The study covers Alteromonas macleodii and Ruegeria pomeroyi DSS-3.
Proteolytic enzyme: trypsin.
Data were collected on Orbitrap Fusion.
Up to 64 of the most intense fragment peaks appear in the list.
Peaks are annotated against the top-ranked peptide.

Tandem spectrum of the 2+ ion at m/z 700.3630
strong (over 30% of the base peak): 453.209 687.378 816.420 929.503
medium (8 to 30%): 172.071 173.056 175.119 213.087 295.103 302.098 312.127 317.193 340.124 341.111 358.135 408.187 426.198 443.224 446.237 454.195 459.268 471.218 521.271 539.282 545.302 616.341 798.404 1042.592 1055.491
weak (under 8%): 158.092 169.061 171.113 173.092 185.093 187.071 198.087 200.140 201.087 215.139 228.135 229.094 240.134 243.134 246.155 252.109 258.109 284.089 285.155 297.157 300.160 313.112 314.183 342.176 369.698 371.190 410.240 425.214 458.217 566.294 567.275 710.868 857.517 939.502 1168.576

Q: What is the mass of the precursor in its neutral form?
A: Subtract 1.00728 from the m/z and multiply the result by 2: 1398.711 Da.

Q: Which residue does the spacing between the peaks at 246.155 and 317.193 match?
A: The spacing of 71.038 matches alanine (A), whose residue mass is 71.037.

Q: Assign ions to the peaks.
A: y1 +R 175.12; y2 +A 246.16; y3 +A 317.19; y4 +E 446.24; y5 +V 545.30; y6 +A 616.34; y7 +A 687.38; y8 +E 816.42; y9 +L 929.50; y10 +L 1042.59; b2 +EG 187.07; b4 +GN 358.14; b5 +L 471.22; y1-NH3 158.09; y8-H2O 798.40; b2-H2O 169.06; b4-H2O 340.12; b4-NH3 341.11; b5-H2O 453.21; b5-NH3 454.20; b6-H2O 566.29; b6-NH3 567.28; a5 443.22; int AV 171.11; int GN 172.07; int EA-CO 173.09; int NL-CO 200.14; int EA 201.09; int LE-CO 215.14; int NL 228.14; int GGN 229.09; int LE 243.13; int GNL 285.16; int GGNL 342.18; int EAAV 371.19

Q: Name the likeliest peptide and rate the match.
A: EGGNLLEAAVEAAR
Probability correct: 99%
Other contenders: nothing close
Further peaks fit a co-eluting peptide: DGEAASFGGHIGYNFDLGNR, 3+, precursor 699.65. Ions: b2 173.06; b3 302.10; y4 459.27; y9 1055.49; y10 1168.58